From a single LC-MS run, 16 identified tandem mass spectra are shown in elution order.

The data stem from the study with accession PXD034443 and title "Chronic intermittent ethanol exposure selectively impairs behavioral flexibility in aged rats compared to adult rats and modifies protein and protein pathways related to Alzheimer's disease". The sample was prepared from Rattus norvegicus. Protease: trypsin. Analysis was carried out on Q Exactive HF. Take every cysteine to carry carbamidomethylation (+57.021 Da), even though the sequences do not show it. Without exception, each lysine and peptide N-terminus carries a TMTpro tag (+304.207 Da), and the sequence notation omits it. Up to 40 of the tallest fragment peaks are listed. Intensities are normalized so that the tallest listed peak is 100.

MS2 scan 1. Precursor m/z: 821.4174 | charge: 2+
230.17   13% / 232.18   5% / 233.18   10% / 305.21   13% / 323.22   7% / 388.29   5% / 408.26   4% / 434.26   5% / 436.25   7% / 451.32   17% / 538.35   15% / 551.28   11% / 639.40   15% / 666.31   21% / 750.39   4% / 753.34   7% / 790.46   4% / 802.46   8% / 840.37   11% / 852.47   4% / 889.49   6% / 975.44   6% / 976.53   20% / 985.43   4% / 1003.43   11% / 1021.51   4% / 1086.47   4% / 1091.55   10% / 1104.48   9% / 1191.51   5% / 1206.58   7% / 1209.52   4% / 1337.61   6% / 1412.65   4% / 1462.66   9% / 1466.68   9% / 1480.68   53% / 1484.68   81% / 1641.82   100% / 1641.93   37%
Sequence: MDDSSYTSK
Confidence: 0.99
Backbone bonds with an ion: 8 of 8
Residues the ladder does not order: none
Peak annotations: 451.32 is y1, 538.35 is y2, 639.40 is y3, 802.46 is y4, 889.49 is y5, 976.53 is y6, 1091.55 is y7, 1206.58 is y8, 436.25 is b1, 551.28 is b2, 666.31 is b3, 753.34 is b4, 840.37 is b5, 1003.43 is b6, 1104.48 is b7, 1191.51 is b8, 985.43 is b6-H2O, 1086.47 is b7-H2O, 408.26 is a1, 975.44 is a6, 1641.82 is precursor, 305.21 is tag ion

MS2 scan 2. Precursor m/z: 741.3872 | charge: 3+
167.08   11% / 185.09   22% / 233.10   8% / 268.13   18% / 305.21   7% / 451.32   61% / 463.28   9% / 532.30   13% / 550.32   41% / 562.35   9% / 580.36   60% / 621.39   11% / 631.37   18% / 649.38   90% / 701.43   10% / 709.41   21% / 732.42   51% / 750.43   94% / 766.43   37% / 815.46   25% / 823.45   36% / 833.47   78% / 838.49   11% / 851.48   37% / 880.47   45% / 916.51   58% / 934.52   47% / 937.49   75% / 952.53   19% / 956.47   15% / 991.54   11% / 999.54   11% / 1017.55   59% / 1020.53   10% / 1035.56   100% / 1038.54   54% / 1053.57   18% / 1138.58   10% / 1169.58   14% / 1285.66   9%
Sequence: SASVTTTTMTGGGGEEK
Confidence: 0.99
Backbone bonds with an ion: 15 of 16
Residues the ladder does not order: S1-A2
Peak annotations: 451.32 is y1, 580.36 is y2, 709.41 is y3, 766.43 is y4, 823.45 is y5, 880.47 is y6, 937.49 is y7, 1038.54 is y8, 1169.58 is y9, 463.28 is b2, 550.32 is b3, 649.38 is b4, 750.43 is b5, 851.48 is b6, 952.53 is b7, 1053.57 is b8, 1285.66 is b10, 562.35 is y2-H2O, 1020.53 is y8-H2O, 532.30 is b3-H2O, 631.37 is b4-H2O, 732.42 is b5-H2O, 833.47 is b6-H2O, 934.52 is b7-H2O, 1035.56 is b8-H2O, 621.39 is a4, 233.10 is internal TM, 305.21 is tag ion

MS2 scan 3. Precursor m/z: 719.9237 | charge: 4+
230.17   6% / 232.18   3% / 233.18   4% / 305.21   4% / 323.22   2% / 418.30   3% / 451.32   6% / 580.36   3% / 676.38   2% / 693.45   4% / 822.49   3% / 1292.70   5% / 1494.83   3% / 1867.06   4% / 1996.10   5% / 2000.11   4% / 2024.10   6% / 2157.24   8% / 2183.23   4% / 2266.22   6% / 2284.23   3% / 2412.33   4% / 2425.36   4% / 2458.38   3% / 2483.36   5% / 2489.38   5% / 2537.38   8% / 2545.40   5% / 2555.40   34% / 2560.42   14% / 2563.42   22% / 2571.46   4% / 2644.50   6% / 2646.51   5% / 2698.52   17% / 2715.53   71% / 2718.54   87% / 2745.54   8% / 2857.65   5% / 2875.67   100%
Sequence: IEEQKEEQKELEK
Confidence: 0.90
Backbone bonds with an ion: 7 of 12
Residues the ladder does not order: Q4-E7, Q8-K9
Peak annotations: 451.32 is y1, 580.36 is y2, 693.45 is y3, 822.49 is y4, 418.30 is b1, 676.38 is b3, 1494.83 is b7, 305.21 is tag ion

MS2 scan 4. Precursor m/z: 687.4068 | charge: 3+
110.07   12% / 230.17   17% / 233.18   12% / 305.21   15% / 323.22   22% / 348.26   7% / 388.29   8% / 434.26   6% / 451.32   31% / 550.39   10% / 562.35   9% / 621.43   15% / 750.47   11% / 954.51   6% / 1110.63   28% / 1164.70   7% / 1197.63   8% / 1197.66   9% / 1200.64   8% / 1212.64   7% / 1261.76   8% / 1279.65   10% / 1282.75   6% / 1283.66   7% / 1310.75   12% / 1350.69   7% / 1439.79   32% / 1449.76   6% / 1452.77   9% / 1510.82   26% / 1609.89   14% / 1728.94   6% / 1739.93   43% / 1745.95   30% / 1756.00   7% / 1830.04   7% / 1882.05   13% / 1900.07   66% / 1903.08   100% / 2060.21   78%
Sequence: EKEDSLEAVK
Confidence: 0.99
Backbone bonds with an ion: 7 of 9
Residues the ladder does not order: K2-D4
Peak annotations: 451.32 is y1, 550.39 is y2, 621.43 is y3, 750.47 is y4, 434.26 is b1, 1110.63 is b4, 1197.66 is b5, 1310.75 is b6, 1439.79 is b7, 1510.82 is b8, 1609.89 is b9, 1282.75 is a6, 2060.21 is precursor, 305.21 is tag ion

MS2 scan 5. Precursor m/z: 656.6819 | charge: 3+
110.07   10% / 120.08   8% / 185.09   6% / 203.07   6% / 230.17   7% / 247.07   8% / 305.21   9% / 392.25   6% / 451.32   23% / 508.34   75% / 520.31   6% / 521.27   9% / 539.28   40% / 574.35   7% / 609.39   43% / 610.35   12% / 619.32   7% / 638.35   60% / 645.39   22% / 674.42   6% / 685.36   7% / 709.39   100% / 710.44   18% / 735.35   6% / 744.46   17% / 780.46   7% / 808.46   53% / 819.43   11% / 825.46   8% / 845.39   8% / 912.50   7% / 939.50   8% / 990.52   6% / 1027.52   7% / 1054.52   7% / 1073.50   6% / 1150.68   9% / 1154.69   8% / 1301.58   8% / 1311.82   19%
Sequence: SQISADSGVSLASASQR
Confidence: 0.90
Backbone bonds with an ion: 4 of 16
Residues the ladder does not order: I3-V9, S10-L11, A12-R17
Peak annotations: 619.32 is y6, 819.43 is y8, 392.25 is b1, 520.31 is b2, 305.21 is tag ion

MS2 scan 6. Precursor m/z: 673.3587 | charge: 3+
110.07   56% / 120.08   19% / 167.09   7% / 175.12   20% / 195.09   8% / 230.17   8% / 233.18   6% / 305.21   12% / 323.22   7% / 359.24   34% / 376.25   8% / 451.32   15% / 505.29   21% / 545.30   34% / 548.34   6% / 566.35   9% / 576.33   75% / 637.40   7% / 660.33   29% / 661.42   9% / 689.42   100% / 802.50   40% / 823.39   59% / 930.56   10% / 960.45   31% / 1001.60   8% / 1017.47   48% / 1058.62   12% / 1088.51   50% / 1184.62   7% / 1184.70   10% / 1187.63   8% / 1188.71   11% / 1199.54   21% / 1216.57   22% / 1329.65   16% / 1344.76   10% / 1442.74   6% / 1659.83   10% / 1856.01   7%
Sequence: AEALLQAGHYDADAIR
Confidence: 0.99
Backbone bonds with an ion: 13 of 15
Residues the ladder does not order: A12-D13, A14-I15
Peak annotations: 175.12 is y1, 359.24 is y3, 545.30 is y5, 660.33 is y6, 823.39 is y7, 960.45 is y8, 1017.47 is y9, 1088.51 is y10, 1216.57 is y11, 1329.65 is y12, 1442.74 is y13, 376.25 is b1, 505.29 is b2, 576.33 is b3, 689.42 is b4, 802.50 is b5, 930.56 is b6, 1001.60 is b7, 1058.62 is b8, 1659.83 is b13, 1199.54 is y11-NH3, 548.34 is a3, 661.42 is a4, 167.09 is internal GH-CO, 195.09 is internal GH, 110.07 is imm H, 305.21 is tag ion

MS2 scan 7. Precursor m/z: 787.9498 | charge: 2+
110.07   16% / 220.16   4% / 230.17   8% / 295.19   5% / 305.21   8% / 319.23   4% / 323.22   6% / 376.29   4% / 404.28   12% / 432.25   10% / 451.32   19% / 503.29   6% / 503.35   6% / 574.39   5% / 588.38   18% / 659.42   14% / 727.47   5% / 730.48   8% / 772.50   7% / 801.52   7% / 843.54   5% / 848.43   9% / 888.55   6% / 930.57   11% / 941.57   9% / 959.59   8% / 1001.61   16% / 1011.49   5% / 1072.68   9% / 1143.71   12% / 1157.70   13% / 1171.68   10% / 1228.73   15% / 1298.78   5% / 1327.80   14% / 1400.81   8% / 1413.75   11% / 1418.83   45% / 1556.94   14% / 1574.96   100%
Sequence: LEADDYLK
Confidence: 0.90
Backbone bonds with an ion: 3 of 7
Residues the ladder does not order: L1-D5
Peak annotations: 451.32 is y1, 727.47 is y3, 848.43 is b5, 1011.49 is b6, 305.21 is tag ion

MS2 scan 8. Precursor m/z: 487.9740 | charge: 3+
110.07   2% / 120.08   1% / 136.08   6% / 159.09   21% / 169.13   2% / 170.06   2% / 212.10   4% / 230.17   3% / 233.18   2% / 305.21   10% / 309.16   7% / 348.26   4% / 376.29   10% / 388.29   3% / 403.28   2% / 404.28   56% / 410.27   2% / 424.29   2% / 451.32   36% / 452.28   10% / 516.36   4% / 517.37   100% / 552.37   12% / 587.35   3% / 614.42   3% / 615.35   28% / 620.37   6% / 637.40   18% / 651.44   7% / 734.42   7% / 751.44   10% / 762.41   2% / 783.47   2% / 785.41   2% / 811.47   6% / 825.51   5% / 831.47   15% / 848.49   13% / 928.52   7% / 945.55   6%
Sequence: VLPPNWK
Confidence: 0.99
Backbone bonds with an ion: 6 of 6
Residues the ladder does not order: none
Peak annotations: 451.32 is y1, 637.40 is y2, 751.44 is y3, 848.49 is y4, 945.55 is y5, 404.28 is b1, 517.37 is b2, 614.42 is b3, 825.51 is b5, 620.37 is y2-NH3, 734.42 is y3-NH3, 831.47 is y4-NH3, 928.52 is y5-NH3, 376.29 is a1, 212.10 is internal PN, 309.16 is internal PPN, 159.09 is imm W, 305.21 is tag ion

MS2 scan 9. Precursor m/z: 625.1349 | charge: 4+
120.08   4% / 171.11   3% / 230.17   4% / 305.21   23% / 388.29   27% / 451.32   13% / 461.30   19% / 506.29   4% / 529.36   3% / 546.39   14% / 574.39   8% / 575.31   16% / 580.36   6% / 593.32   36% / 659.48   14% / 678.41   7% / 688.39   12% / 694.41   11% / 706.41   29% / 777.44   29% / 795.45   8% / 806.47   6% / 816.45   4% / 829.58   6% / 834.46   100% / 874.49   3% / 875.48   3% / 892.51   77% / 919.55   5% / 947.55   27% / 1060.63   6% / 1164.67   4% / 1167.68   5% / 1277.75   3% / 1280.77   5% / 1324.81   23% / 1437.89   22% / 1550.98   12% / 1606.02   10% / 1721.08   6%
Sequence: GGSSIAGLLLKPTNEK
Confidence: 0.99
Backbone bonds with an ion: 13 of 15
Residues the ladder does not order: G1-S3
Peak annotations: 451.32 is y1, 580.36 is y2, 694.41 is y3, 795.45 is y4, 892.51 is y5, 1324.81 is y6, 1437.89 is y7, 1550.98 is y8, 1721.08 is y10, 506.29 is b3, 593.32 is b4, 706.41 is b5, 777.44 is b6, 834.46 is b7, 947.55 is b8, 1060.63 is b9, 1606.02 is b11, 874.49 is y5-H2O, 875.48 is y5-NH3, 575.31 is b4-H2O, 688.39 is b5-H2O, 816.45 is b7-H2O, 678.41 is a5, 806.47 is a7, 919.55 is a8, 171.11 is internal GL, 546.39 is internal LK, 659.48 is internal LLK, 305.21 is tag ion

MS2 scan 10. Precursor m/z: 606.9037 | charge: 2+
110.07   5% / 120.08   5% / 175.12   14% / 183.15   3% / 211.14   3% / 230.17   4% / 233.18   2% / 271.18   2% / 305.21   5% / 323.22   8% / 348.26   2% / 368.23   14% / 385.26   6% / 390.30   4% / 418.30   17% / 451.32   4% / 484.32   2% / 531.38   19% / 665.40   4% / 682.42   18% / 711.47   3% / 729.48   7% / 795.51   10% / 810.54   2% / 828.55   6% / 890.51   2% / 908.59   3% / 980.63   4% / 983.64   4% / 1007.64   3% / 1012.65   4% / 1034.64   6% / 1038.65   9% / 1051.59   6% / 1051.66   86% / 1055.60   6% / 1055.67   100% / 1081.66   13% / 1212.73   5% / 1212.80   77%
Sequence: LIPTVPLR
Confidence: 0.99
Backbone bonds with an ion: 5 of 7
Residues the ladder does not order: P3-T4, P6-L7
Peak annotations: 175.12 is y1, 385.26 is y3, 484.32 is y4, 682.42 is y6, 795.51 is y7, 418.30 is b1, 531.38 is b2, 729.48 is b4, 828.55 is b5, 271.18 is y2-NH3, 368.23 is y3-NH3, 665.40 is y6-NH3, 711.47 is b4-H2O, 810.54 is b5-H2O, 390.30 is a1, 1212.80 is precursor, 305.21 is tag ion

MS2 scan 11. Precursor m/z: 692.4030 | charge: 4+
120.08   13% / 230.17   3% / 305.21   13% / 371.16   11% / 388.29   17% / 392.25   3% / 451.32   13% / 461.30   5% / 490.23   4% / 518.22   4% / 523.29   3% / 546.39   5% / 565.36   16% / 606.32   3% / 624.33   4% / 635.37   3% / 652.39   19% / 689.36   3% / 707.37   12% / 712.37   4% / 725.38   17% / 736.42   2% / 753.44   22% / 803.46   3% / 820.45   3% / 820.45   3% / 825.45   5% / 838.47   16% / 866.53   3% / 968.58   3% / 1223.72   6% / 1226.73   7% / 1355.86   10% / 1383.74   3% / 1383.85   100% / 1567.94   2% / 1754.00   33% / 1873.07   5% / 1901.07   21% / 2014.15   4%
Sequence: SMTTILKPSADFLTSNK
Confidence: 0.99
Backbone bonds with an ion: 13 of 16
Residues the ladder does not order: L6-K7, P8-S9, A10-D11
Peak annotations: 451.32 is y1, 565.36 is y2, 652.39 is y3, 753.44 is y4, 866.53 is y5, 1383.74 is y10, 392.25 is b1, 523.29 is b2, 624.33 is b3, 725.38 is b4, 838.47 is b5, 1383.85 is b7, 1567.94 is b9, 1754.00 is b11, 1901.07 is b12, 2014.15 is b13, 635.37 is y3-NH3, 736.42 is y4-NH3, 606.32 is b3-H2O, 707.37 is b4-H2O, 820.45 is b5-H2O, 1355.86 is a7, 1873.07 is a12, 371.16 is internal PSAD, 518.22 is internal PSADF, 546.39 is internal LK, 120.08 is imm F, 305.21 is tag ion

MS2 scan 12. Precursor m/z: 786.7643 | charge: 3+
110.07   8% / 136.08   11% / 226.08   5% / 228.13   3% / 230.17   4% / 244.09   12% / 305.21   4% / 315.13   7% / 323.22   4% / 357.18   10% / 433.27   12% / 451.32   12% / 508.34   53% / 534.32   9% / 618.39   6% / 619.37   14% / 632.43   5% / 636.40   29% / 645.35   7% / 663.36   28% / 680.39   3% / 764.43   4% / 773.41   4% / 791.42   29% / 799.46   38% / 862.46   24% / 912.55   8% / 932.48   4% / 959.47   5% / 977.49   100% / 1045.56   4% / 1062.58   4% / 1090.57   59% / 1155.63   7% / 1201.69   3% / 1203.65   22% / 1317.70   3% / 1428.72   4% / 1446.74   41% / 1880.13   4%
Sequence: QTEQADLINELYQGK
Confidence: 0.99
Backbone bonds with an ion: 14 of 14
Residues the ladder does not order: none
Peak annotations: 451.32 is y1, 508.34 is y2, 636.40 is y3, 799.46 is y4, 912.55 is y5, 1155.63 is y7, 433.27 is b1, 534.32 is b2, 663.36 is b3, 791.42 is b4, 862.46 is b5, 977.49 is b6, 1090.57 is b7, 1203.65 is b8, 1317.70 is b9, 1446.74 is b10, 618.39 is y3-H2O, 619.37 is y3-NH3, 645.35 is b3-H2O, 773.41 is b4-H2O, 959.47 is b6-H2O, 1428.72 is b10-H2O, 1062.58 is a7, 226.08 is internal NE-H2O, 228.13 is internal IN, 244.09 is internal NE, 315.13 is internal QAD, 357.18 is internal INE, 136.08 is imm Y, 305.21 is tag ion

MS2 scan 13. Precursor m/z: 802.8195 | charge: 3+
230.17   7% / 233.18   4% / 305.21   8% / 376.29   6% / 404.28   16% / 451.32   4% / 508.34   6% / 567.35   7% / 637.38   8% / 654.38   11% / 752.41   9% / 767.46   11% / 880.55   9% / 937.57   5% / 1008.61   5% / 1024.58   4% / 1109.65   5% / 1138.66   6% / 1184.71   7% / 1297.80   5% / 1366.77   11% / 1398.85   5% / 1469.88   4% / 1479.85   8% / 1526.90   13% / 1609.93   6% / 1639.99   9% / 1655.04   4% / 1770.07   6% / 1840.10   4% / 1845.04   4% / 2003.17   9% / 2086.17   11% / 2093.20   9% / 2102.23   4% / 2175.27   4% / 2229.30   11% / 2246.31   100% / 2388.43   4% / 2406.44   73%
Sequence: VYSILGATLKDEGK
Confidence: 0.99
Backbone bonds with an ion: 13 of 13
Residues the ladder does not order: none
Peak annotations: 451.32 is y1, 508.34 is y2, 637.38 is y3, 752.41 is y4, 1184.71 is y5, 1297.80 is y6, 1398.85 is y7, 1469.88 is y8, 1526.90 is y9, 1639.99 is y10, 1840.10 is y12, 2003.17 is y13, 404.28 is b1, 567.35 is b2, 654.38 is b3, 767.46 is b4, 880.55 is b5, 937.57 is b6, 1008.61 is b7, 1109.65 is b8, 1655.04 is b10, 1770.07 is b11, 376.29 is a1, 2406.44 is precursor, 305.21 is tag ion

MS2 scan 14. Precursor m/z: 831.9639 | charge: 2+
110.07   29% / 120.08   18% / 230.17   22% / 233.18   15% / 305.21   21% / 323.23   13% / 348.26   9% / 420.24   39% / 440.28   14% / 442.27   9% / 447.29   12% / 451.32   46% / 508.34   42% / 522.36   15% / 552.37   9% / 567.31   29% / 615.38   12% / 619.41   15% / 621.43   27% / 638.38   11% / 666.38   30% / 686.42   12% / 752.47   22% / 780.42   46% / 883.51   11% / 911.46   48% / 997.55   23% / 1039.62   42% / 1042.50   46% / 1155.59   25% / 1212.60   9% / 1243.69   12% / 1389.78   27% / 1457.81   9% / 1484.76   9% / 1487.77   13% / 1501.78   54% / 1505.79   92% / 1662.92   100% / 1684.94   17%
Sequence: DFVNMMLGK
Confidence: 0.99
Backbone bonds with an ion: 8 of 8
Residues the ladder does not order: none
Peak annotations: 451.32 is y1, 508.34 is y2, 621.43 is y3, 752.47 is y4, 883.51 is y5, 997.55 is y6, 1243.69 is y8, 420.24 is b1, 567.31 is b2, 666.38 is b3, 780.42 is b4, 911.46 is b5, 1042.50 is b6, 1155.59 is b7, 1212.60 is b8, 638.38 is a3, 1662.92 is precursor, 120.08 is imm F, 305.21 is tag ion

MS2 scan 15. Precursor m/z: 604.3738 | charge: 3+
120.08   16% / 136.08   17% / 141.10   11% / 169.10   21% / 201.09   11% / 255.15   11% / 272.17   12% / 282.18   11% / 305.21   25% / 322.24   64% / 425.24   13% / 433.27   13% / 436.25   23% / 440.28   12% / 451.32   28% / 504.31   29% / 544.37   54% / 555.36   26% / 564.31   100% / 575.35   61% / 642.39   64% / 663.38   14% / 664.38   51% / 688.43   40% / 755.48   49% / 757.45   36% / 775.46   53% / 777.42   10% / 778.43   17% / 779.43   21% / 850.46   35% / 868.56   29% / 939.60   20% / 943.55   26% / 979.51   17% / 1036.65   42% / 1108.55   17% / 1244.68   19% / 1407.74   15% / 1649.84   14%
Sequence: QAALSPALLSGLLPR
Confidence: 0.99
Backbone bonds with an ion: 11 of 14
Residues the ladder does not order: G11-L13, P14-R15
Peak annotations: 272.17 is y2, 555.36 is y5, 642.39 is y6, 755.48 is y7, 868.56 is y8, 939.60 is y9, 1036.65 is y10, 433.27 is b1, 504.31 is b2, 575.35 is b3, 688.43 is b4, 775.46 is b5, 943.55 is b7, 255.15 is y2-NH3, 757.45 is b5-H2O, 141.10 is internal PA-CO, 169.10 is internal PA, 282.18 is internal PAL, 305.21 is tag ion

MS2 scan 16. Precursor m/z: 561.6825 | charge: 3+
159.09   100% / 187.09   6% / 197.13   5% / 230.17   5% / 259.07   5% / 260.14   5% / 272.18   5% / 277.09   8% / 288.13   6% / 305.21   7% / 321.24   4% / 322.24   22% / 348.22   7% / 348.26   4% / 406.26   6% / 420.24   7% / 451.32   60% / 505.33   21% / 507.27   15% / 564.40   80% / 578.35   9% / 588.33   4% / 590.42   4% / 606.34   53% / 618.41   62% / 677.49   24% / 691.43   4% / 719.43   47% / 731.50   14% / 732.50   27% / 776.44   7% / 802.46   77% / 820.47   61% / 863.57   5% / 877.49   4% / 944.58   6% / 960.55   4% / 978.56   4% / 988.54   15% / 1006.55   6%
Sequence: DSVLTWLLK
Confidence: 0.99
Backbone bonds with an ion: 8 of 8
Residues the ladder does not order: none
Peak annotations: 451.32 is y1, 564.40 is y2, 677.49 is y3, 863.57 is y4, 420.24 is b1, 507.27 is b2, 606.34 is b3, 719.43 is b4, 820.47 is b5, 1006.55 is b6, 588.33 is b3-H2O, 802.46 is b5-H2O, 988.54 is b6-H2O, 578.35 is a3, 691.43 is a4, 978.56 is a6, 260.14 is internal TW-CO, 288.13 is internal TW, 159.09 is imm W, 305.21 is tag ion